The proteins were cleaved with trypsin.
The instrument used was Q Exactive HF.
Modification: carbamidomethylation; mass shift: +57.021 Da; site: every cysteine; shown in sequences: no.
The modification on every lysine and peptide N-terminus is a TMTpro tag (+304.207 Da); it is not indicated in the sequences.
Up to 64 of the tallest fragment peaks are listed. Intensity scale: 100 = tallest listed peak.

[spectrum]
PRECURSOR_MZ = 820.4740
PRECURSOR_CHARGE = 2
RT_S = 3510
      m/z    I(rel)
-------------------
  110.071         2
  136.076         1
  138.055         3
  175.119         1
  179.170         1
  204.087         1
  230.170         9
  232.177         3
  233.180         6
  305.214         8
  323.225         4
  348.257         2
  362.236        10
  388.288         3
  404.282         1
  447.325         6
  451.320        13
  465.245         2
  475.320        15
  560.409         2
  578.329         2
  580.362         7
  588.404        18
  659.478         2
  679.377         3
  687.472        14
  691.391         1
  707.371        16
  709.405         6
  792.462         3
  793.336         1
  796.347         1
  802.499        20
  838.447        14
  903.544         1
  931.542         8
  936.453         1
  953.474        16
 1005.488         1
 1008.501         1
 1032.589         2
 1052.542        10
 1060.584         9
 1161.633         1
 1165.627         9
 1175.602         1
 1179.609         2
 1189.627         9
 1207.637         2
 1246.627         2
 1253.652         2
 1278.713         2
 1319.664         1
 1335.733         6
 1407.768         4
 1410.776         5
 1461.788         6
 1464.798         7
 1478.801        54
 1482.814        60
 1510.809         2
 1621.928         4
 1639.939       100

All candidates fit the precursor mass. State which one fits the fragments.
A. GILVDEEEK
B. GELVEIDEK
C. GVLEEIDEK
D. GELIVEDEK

A

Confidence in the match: 0.99
Labelled peaks:
451.320,y1
580.362,y2
709.405,y3
838.447,y4
953.474,y5
1052.542,y6
1165.627,y7
1278.713,y8
362.236,b1
475.320,b2
588.404,b3
687.472,b4
802.499,b5
931.542,b6
1060.584,b7
1189.627,b8
691.391,y3-H2O
936.453,y5-NH3
447.325,a2
560.409,a3
659.478,a4
903.544,a6
1032.589,a7
1161.633,a8
1639.939,prec
305.214,intact tag